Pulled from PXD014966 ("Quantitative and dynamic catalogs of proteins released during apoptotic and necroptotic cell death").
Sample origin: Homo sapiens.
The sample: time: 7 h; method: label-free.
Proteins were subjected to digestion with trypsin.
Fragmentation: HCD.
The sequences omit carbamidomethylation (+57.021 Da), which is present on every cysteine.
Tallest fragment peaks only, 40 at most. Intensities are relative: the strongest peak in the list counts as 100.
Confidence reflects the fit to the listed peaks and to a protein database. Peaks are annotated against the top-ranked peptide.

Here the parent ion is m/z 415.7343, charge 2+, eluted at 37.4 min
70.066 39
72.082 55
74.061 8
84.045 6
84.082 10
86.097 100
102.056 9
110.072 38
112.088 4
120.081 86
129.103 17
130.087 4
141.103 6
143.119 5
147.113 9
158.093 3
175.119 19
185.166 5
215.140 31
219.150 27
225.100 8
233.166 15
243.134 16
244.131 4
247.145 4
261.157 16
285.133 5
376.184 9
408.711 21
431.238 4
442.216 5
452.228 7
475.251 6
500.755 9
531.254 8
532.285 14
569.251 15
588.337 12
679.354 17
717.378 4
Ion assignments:
147.113	y1 +K
261.157	y2 +N
376.184	y3 +D
475.251	y4 +V
588.337	y5 +L
717.378	y6 +E
243.134	b2 +LE
129.103	y1-H2O
130.087	y1-NH3
244.131	y2-NH3
215.140	a2
72.082	imm(V)
84.045	imm(E-H2O)
84.082	imm(K-NH3)
86.097	imm(L/I)
102.056	imm(E)
Top hit: LELVDNK, 0.98
Molecular formula: C36H63N9O13 | Calculated monoisotopic mass: 829.4545 Da | Mass error: -0.6 ppm | Share of listed intensity explained: 45% | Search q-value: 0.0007 | Species: Homo sapiens | Neutral mass: 829.454 Da